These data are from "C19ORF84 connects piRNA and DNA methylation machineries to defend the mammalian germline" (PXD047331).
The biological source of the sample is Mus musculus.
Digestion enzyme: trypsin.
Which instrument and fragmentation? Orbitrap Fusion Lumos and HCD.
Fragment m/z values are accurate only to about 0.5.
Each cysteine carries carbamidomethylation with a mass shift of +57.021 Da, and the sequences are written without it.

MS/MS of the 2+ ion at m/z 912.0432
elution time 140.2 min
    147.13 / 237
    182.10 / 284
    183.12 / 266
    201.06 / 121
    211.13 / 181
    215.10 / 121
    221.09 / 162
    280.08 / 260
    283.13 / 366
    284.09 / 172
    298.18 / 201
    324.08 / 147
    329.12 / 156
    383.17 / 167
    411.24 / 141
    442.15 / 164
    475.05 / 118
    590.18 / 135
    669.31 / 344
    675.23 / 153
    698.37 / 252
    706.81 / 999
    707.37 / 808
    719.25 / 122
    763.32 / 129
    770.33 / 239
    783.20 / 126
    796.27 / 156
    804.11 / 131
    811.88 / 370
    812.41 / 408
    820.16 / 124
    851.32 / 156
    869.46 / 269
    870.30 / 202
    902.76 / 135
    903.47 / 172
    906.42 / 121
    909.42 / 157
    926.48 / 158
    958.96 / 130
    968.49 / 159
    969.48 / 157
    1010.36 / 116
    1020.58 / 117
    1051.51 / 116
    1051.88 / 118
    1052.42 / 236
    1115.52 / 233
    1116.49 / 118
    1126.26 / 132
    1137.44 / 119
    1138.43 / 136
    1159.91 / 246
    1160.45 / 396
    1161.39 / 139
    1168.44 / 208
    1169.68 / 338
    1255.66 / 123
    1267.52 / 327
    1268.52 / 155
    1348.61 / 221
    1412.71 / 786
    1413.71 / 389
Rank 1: LSPLPSLM[+15.9949]VVTPLAQIK [99%]
Formula: C84H147N19O23S
Precursor mass error: +4.4 ppm
Intensity explained: 38%
Cleavages seen: 9 of 16
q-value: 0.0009
Protein: BCAS3 microtubule associated cell migration factor (Bcas3, Q8CCN5)
Protein positions: 517-533
Observed mass: 1822.072 Da
Fragment assignments:
706.81,y13^2
1412.71,y13
812.41,y15^2
1413.71,y13 M+1
669.31,y6
869.46,y8
280.08,b3-H2O
770.33,y7
147.13,y1
1115.52,y10
298.18,b3
383.17,a4
442.15,y4-NH3
968.49,y9
926.48,a9
411.24,b4
763.32,y14^2
201.06,b2
1116.49,y10 M+1